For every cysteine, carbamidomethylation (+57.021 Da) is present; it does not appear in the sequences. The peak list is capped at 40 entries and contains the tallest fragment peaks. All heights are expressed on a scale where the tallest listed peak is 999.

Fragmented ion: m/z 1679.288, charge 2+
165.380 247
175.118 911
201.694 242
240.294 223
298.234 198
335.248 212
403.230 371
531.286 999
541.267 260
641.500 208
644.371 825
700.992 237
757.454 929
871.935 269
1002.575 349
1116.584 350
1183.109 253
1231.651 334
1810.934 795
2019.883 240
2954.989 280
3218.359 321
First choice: QTFSISSMSENGYDPQQNLNDLMLLQLDR - toss-up
Precursor neutral mass: 3356.561 Da
Fragment matches: {"y1": 175.12, "y3": 403.23, "y4": 531.29, "y5": 644.37, "y6": 757.45, "y15": 1810.93}

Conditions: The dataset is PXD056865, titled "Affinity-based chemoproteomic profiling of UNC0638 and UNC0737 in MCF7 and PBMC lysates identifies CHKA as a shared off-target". The sample comes from Homo sapiens. Sample conditions: strain: peripheral blood mononuclear cells; material: whole cell lysate; extract: affinity pull-down on immobilised UNC0965 (biotinylated UNC0638). The proteins had been digested by trypsin. Data were collected on Q Exactive. These are deconvoluted peaks, so an ion of higher charge, the precursor included, can appear at its 1+ m/z.